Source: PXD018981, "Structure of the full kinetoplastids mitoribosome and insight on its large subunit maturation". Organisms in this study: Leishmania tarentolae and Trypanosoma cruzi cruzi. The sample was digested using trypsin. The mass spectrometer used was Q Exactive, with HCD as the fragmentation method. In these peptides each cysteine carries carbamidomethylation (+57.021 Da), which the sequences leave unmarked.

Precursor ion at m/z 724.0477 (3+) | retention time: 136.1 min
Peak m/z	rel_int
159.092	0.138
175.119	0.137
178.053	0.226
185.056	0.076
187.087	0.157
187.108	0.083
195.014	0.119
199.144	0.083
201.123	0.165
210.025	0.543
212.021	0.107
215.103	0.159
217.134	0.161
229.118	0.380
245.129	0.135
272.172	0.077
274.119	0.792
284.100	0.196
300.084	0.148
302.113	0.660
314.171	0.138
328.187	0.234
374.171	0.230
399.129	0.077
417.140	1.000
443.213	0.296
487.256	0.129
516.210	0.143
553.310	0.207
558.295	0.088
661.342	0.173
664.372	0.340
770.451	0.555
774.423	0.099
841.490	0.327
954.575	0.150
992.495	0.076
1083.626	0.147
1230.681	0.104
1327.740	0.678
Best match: DWDVVEVPFELAPKELQR
Confidence in the match: 99%
Modifications: none
Formula: C100H152N24O30
Theoretical neutral mass: 2169.1106 Da
Precursor error: +4.9 ppm
Intensity explained: 79%
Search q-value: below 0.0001
Protein match: Uncharacterized protein (LtaPh_1015100, A0A640KAA9)
Location: 163-180
Precursor neutral mass: 2169.121 Da
Explained peaks:
159.092  Imm-W
175.119  y1+
187.108  int DV-CO
199.144  int VV
201.123  int VE-CO
215.103  int DV
217.134  int PF-CO
229.118  int VE
245.129  int PF
274.119  a2+
284.100  b2-H2O+
302.113  b2+
314.171  int DVV
328.187  int VVE
374.171  int PFE
399.129  b3-H2O+
417.140  b3+
443.213  int DVVE
487.256  int PFEL
516.210  b4+
558.295  int PFELA
664.372  y11++
770.451  y6+
841.490  y7+
954.575  y8+
1083.626  y9+
1230.681  y10+
1327.740  y11+